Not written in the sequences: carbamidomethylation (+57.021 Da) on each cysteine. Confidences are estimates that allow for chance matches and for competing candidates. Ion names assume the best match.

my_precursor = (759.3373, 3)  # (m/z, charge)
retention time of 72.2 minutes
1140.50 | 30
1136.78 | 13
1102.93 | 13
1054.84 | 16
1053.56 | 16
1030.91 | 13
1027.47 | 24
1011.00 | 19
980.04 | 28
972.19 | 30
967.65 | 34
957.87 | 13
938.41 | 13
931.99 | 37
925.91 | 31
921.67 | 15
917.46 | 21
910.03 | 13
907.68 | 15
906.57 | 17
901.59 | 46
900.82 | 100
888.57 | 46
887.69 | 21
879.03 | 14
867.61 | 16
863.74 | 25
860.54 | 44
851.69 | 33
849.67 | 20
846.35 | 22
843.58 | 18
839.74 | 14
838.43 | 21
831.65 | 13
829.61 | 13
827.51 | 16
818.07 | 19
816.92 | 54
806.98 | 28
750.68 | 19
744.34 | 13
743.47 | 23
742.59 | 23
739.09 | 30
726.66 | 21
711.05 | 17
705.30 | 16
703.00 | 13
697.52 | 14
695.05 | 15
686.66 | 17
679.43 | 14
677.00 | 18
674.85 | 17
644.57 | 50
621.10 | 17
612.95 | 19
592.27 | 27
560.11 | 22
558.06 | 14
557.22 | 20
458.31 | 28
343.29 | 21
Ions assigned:
y_3+ +PAR	343.29
y_4+ +D	458.31
y_5+ +V	557.22
y_6+ +S	644.57
y_8+ +DF	906.57
y_12++	705.30
b_5+	592.27
b_8+ +FQC	1027.47
b_9+ +I	1140.50
b_13++	816.92
b_14++ +S	860.54
b_15++ +V	910.03
b_16++ +D	967.65
b_11-H2O++	677.00
Shortlist:
- PSPYM[+15.9949]FQCITEDFSVDPAR	99%
PTMs: oxidation on M5; Theoretical neutral mass: 2274.9926 Da; Mass error: -1.1 ppm; Matched intensity: 27%

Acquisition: The sample under study is from Mus musculus. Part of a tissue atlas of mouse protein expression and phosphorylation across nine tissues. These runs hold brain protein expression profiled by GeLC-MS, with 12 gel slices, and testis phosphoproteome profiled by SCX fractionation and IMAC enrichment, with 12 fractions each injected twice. Enzyme: trypsin. The instrument in this experiment was LTQ Orbitrap; ions were fragmented by CID. Fragment m/z values are accurate only to about 0.5.